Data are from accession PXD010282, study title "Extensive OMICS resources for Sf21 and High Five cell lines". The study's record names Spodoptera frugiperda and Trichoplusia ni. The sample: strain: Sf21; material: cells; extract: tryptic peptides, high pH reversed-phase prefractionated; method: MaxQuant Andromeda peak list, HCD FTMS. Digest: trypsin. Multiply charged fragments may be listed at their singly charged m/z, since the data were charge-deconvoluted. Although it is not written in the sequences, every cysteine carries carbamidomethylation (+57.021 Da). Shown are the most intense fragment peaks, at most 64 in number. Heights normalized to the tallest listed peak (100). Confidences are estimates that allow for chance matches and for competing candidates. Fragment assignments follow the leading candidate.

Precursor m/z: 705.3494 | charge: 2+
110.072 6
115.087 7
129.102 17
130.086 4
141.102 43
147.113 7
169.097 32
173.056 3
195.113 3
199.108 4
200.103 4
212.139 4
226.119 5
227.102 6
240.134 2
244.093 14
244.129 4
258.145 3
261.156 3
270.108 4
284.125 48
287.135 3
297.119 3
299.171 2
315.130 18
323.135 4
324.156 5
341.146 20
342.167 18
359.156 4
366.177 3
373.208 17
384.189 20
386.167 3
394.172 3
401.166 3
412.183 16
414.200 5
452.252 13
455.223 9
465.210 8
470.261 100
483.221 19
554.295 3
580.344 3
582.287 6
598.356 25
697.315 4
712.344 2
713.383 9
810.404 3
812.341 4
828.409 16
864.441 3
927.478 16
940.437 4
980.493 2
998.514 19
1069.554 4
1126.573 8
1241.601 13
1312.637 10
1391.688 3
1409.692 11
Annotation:
y1-H2O 129.102
y1-NH3 130.086
a2 141.102
y1 147.113
b2 169.097
int(DG) 173.056
int(PP) 195.113
int(PE-CO) 199.108
int(GAA) 200.103
int(PE) 227.102
int(ADG) 244.093
int(DK) 244.129
y2-H2O 258.145
b3 284.125
int(GAAV) 299.171
int(ADGA) 315.130
b4-H2O 323.135
int(PPE) 324.156
b4 341.146
int(DDK) 359.156
y3 373.208
a5 384.189
b5-H2O 394.172
int(AVDD) 401.166
b5 412.183
y4-H2O 452.252
a6 455.223
b6-H2O 465.210
y4 470.261
b6 483.221
a7 554.295
y5-H2O 580.344
b7 582.287
y5 598.356
b8 697.315
y6 713.383
y7-H2O 810.404
b9 812.341
y7 828.409
y8 927.478
b10 940.437
y9 998.514
y10 1069.554
y11 1126.573
y12 1241.601
y13 1312.637
precursor 1409.692
Peptide: PADGAAVDDKPPEK (confident)
Modified residues: none; Chemical formula: C60H96N16O23; Calculated mass: 1408.6834 Da; Share of listed intensity explained: 89%; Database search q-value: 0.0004; Precursor neutral mass: 1408.684 Da